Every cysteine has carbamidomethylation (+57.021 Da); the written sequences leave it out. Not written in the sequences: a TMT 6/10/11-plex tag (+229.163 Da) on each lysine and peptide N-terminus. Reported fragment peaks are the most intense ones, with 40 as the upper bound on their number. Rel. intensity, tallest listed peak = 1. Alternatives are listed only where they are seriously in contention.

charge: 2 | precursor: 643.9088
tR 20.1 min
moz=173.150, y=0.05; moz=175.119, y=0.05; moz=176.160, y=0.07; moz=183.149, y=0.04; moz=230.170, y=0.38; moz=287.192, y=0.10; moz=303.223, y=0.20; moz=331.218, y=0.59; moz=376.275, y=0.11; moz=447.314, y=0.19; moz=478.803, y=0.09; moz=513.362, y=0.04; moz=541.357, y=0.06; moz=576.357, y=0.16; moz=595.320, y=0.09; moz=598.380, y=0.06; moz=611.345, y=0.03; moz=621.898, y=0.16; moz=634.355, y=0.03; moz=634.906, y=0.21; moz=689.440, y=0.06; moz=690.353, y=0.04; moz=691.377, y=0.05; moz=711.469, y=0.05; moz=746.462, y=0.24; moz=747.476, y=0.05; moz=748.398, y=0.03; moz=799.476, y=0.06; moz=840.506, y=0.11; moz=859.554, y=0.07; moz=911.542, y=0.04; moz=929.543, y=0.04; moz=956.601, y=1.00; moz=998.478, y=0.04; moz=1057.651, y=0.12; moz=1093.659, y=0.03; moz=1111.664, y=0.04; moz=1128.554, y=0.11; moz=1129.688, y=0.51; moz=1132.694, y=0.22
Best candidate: TPLGLEAK
Estimated probability: 99%
Mods: only the fixed ones
Calculated mass: 1285.8011 Da
Backbone bonds with an ion: 7 of 7
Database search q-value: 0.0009
Fragment ions:
- intact tag, 230.170
- a1, 303.223
- b1, 331.218
- y1, 376.275
- y2, 447.314
- y7++, 478.803
- a3, 513.362
- b3, 541.357
- y3, 576.357
- b4, 598.380
- precursor-H2O++, 634.906
- y4, 689.440
- b5, 711.469
- y5, 746.462
- b6, 840.506
- y6, 859.554
- b7, 911.542
- y7, 956.601

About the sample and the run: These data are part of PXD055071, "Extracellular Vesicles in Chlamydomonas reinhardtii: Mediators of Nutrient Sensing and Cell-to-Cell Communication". Species: Chlamydomonas reinhardtii. Conditions of this sample: material: extracellular vesicles from culture medium. Digestion: trypsin. Note that the data were acquired on Orbitrap Fusion with HCD fragmentation.